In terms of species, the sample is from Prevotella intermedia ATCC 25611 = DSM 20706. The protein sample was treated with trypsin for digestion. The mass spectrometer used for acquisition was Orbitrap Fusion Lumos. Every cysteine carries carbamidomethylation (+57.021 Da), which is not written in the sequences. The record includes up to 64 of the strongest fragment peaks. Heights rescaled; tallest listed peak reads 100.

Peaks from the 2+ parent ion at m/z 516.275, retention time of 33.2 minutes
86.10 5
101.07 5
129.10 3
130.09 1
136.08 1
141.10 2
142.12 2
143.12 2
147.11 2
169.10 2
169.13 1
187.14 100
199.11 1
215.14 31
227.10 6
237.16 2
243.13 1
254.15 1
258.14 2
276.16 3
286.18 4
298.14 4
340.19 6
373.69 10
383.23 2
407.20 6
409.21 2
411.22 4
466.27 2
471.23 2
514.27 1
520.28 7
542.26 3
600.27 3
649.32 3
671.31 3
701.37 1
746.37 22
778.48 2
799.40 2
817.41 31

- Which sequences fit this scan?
    TIAPELMEK	0.99

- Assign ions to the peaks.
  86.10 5 immonium L/I
101.07 5 none
129.10 3 y1-H2O
130.09 1 y1-NH3
136.08 1 none
141.10 2 internal AP-CO
142.12 2 none
143.12 2 none
147.11 2 y1
169.10 2 internal AP
169.13 1 none
187.14 100 a2
199.11 1 internal PE-CO
215.14 31 b2
227.10 6 internal PE
237.16 2 none
243.13 1 internal EL
254.15 1 none
258.14 2 y2-H2O
276.16 3 y2
286.18 4 b3
298.14 4 internal APE
340.19 6 internal PEL
373.69 10 y6²⁺
383.23 2 b4
407.20 6 y3
409.21 2 y7²⁺
411.22 4 internal IAPE
466.27 2 none
471.23 2 internal PELM
514.27 1 none
520.28 7 y4
542.26 3 none
600.27 3 internal PELME
649.32 3 y5
671.31 3 none
701.37 1 none
746.37 22 y6
778.48 2 none
799.40 2 y7-H2O
817.41 31 y7

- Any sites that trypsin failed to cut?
  No.

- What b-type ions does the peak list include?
  b2, b3 and b4.

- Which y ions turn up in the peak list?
  y1, y2, y3, y4, y5, y6 and y7.